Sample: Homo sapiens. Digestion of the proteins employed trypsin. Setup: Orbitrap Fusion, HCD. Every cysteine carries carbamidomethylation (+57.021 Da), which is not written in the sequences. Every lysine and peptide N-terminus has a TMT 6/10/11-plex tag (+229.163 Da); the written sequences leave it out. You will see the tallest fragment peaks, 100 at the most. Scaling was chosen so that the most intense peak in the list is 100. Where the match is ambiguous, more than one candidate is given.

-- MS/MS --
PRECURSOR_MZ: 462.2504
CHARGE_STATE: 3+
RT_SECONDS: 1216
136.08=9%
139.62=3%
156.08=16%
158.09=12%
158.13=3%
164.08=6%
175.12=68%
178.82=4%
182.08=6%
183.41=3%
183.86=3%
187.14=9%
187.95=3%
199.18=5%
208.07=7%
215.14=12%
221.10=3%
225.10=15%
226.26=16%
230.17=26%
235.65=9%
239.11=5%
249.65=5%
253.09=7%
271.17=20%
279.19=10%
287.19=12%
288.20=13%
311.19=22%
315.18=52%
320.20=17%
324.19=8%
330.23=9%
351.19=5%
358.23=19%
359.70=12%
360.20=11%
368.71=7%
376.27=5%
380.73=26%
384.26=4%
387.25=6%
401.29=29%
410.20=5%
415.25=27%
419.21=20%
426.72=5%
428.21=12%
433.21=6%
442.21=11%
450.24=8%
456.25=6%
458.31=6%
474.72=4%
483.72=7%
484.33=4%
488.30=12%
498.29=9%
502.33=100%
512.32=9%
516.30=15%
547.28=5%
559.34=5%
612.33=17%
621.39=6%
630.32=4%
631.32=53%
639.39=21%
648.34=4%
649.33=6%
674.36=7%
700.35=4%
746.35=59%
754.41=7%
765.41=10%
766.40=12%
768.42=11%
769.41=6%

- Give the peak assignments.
  175.12 → y(1)
288.20 → y(2)
401.29 → y(3)
502.33 → y(4)
639.39 → y(5)
320.20 → y(5)++
754.41 → y(6)
287.19 → b(1)
358.23 → b(2)
415.25 → b(3)
516.30 → b(4)
631.32 → b(5)
746.35 → b(6)
442.21 → b(7)++
158.09 → y(1)-NH3
271.17 → y(2)-NH3
384.26 → y(3)-NH3
484.33 → y(4)-H2O
311.19 → y(5)-H2O++
368.71 → y(6)-H2O++
498.29 → b(4)-H2O
433.21 → b(7)-H2O++
483.72 → b(8)-H2O++
330.23 → a(2)
387.25 → a(3)
488.30 → a(4)
456.25 → parent-H2O+++
187.14 → internal TL-CO
215.14 → internal TL
221.10 → internal HT-H2O
225.10 → internal DH-CO
239.11 → internal HT
253.09 → internal DH
230.17 → cleaved tag

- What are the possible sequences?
  1. GAGTDDHTLIR (99%)

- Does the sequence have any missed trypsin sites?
  It has none.